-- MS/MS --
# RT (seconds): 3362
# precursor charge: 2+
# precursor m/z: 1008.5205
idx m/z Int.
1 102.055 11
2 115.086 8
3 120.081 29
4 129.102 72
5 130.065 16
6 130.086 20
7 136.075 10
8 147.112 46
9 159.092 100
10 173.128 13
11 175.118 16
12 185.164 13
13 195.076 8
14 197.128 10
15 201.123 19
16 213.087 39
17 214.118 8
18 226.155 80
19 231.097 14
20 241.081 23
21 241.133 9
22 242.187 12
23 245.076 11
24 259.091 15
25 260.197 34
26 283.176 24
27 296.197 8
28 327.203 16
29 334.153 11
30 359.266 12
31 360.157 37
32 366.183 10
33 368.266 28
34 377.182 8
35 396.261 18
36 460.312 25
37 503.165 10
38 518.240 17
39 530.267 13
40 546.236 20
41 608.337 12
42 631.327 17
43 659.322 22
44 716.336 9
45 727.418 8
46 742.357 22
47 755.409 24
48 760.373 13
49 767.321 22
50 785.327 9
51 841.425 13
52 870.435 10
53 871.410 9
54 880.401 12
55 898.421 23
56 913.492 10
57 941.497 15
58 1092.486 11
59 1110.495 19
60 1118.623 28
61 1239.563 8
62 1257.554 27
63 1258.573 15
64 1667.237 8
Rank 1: EEEDPKGIPDFWLTVLK (confidence 0.99)
Modified residues: none; Molecular formula: C94H142N20O29; Bonds covered: 10 of 16; Precursor neutral mass: 2015.026 Da; Residues the ladder does not order: E3-D4, P5-G7, P9-D10, W12-L13
Labelled peaks: a1 = 102.055, imm. F = 120.081, y1-H2O = 129.102, y1-NH3 = 130.086, y1 = 147.112, imm. W = 159.092, a2 = 231.097, b2-H2O = 241.081, y2-H2O = 242.187, b2 = 259.091, y2 = 260.197, int PKG = 283.176, y3 = 359.266, int PDF = 360.157, int PKGI = 396.261, y4 = 460.312, b4 = 503.165, int PDFW = 546.236, int PKGIPD = 608.337, int PDFWL = 659.322, b7-H2O = 767.321, b7 = 785.327, b8-H2O = 880.401, b8 = 898.421, b10-H2O = 1092.486, b10 = 1110.495, y9 = 1118.623, b11-H2O = 1239.563, b11 = 1257.554

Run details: Sample conditions: run type: standard. Ion dissociation was performed by HCD. Origin: chemical peptide synthesis.